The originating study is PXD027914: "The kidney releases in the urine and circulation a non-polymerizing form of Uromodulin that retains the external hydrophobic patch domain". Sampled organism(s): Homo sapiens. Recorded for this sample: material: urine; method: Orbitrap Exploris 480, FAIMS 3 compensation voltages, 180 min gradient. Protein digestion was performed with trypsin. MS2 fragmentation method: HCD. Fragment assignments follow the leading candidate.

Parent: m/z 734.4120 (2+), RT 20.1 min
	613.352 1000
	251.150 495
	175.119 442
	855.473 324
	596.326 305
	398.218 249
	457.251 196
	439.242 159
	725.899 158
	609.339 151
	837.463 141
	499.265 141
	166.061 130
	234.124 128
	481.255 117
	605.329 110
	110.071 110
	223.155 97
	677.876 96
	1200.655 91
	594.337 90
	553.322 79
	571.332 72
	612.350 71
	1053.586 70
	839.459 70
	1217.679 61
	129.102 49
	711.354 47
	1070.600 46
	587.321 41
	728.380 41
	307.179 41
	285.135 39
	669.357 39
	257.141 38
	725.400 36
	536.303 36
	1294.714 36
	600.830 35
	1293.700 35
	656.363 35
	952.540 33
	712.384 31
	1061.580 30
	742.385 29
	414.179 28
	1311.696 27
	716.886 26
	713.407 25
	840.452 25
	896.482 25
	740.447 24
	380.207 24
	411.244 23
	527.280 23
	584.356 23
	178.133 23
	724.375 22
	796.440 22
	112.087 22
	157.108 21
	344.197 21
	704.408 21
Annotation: {"y5": 613.352, "b2": 251.150, "y1": 175.119, "b7": 855.473, "y5-NH3": 596.326, "b3": 398.218, "int. PANR": 439.242, "parent-NH3++": 725.899, "y10++": 609.339, "b7-H2O": 837.463, "b4": 499.265, "b4-H2O": 481.255, "immonium H": 110.071, "a2": 223.155, "y11++": 677.876, "y10-NH3": 1200.655, "b5-H2O": 594.337, "b5": 612.350, "y9-NH3": 1053.586, "y10": 1217.679, "y6-NH3": 711.354, "y9": 1070.600, "y6": 728.380, "int. HF": 285.135, "y11-NH3++": 669.357, "int. HF-CO": 257.141, "parent-H2O++": 725.400, "b11 isotope": 1294.714, "y10-NH3++": 600.830, "b11": 1293.700, "b6": 740.447, "b3-H2O": 380.207, "a5": 584.356, "immonium R-NH3": 112.087, "y1-H2O": 157.108}
Proposed peptide: LHFTIKDPANRR
Probability correct: 0.99
PTMs: none
Theoretical neutral mass: 1466.8106 Da
Precursor mass error: -0.8 ppm
Matched intensity: 77%
Bonds covered: 8 of 11
Protein match: Lysosomal alpha-glucosidase (GAA, P10253)
Location: 179-190
Organism: Homo sapiens
Residues the ladder does not order: P8-R11